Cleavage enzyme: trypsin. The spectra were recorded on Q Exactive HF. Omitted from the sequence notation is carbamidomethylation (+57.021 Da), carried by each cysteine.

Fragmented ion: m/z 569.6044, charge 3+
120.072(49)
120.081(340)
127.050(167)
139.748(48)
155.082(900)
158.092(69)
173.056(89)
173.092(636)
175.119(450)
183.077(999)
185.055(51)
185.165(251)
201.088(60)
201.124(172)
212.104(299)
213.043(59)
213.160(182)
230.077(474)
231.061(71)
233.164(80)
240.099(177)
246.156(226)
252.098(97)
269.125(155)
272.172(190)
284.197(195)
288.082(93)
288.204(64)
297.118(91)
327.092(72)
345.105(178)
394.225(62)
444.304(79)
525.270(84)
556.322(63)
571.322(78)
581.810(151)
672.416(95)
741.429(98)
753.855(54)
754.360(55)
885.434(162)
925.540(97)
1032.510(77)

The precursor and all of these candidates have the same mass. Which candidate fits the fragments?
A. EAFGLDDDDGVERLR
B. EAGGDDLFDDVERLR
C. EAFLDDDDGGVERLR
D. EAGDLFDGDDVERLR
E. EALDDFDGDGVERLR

B
Match counts for b and y ions: 6 for A, 9 for B, 6 for C, 7 for D and 6 for E.

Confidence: 99%
Fragment annotation:
m/z 183.077: b2-18
m/z 173.092: a2
m/z 230.077: internal-GGD
m/z 175.119: y1
m/z 120.081: F immonium
m/z 345.105: internal-GGDD
m/z 240.099: b3-18
m/z 885.434: y7-17
m/z 581.810: y9(2+)
m/z 672.416: y5
m/z 288.082: internal-GDD
m/z 297.118: b4-18
m/z 173.056: internal-GD
m/z 525.270: y8(2+)
m/z 444.304: y3
m/z 1032.510: y8-17
m/z 231.061: internal-DD
m/z 158.092: y1-17
m/z 288.204: y2
m/z 556.322: y4-17
m/z 394.225: y6(2+)
m/z 201.088: b2
m/z 754.360: y13(2+) iso1
m/z 753.855: y13(2+)